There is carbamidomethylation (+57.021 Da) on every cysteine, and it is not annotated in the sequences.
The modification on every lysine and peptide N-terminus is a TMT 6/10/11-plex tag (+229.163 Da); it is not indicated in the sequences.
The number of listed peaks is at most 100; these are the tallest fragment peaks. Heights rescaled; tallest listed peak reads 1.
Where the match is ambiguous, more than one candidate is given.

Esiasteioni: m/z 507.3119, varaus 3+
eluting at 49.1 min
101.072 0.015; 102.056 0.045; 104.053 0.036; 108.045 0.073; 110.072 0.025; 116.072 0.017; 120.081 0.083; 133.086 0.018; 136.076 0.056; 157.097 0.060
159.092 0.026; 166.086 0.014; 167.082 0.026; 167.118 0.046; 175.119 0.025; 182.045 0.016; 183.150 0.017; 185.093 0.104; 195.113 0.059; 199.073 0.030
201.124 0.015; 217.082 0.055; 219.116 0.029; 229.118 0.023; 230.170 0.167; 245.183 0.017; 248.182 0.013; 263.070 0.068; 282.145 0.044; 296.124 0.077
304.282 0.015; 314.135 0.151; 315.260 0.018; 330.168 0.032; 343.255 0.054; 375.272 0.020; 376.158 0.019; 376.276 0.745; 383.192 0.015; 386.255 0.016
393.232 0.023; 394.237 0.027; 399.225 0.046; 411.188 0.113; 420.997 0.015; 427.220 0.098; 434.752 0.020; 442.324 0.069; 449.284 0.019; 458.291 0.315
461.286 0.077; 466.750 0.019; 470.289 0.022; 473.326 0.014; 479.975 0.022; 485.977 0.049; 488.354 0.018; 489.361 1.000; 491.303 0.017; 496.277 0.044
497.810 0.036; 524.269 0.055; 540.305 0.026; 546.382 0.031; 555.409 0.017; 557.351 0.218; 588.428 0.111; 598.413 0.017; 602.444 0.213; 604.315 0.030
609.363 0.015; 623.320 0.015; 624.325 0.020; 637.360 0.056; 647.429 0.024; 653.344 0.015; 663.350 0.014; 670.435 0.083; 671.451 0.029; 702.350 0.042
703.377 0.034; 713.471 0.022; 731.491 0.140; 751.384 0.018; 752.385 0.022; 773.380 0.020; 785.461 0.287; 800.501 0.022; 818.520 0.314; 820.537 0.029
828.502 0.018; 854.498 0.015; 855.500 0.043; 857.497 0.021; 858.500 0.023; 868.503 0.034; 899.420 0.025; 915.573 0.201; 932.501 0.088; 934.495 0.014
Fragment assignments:
* 376.276 = y1
* 489.361 = y2
* 245.183 = y2++
* 588.428 = y3
* 343.255 = b1
* 442.324 = b2
* 557.351 = b3
* 670.435 = b4
* 785.461 = b5
* 932.501 = b6
* 868.503 = b6-CH4SO
* 315.260 = a1
* 485.977 = p-CH4SO+++
* 104.053 = Imm-M
* 230.170 = whole tag
Leading candidate: LVDLDM[Oxidation]VLK
Est. probability: 0.99
Other candidates: none
Modifications: oxidation on M6
Molecular formula: C63[13C]8H124N12[15N]2O19S
Precursor error: +2.7 ppm
Matched intensity: 43%
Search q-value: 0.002
Protein: Aldehyde dehydrogenase, mitochondrial (Aldh2, P11884)
Protein positions: 138-146
Taxon: Rattus norvegicus
Termini: one end was not made by the enzyme
Residues the ladder does not order: none

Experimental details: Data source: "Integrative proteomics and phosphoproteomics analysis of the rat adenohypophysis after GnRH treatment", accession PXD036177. The sample originates from Rattus norvegicus. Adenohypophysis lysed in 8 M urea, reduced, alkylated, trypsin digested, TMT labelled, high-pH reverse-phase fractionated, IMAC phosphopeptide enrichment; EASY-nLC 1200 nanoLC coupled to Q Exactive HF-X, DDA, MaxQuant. Conditions of this sample: material: adenohypophysis; multiplexed conditions: negative control and GnRH (gonadorelin) treated. Protein digestion was performed with trypsin. Fragmentation by HCD.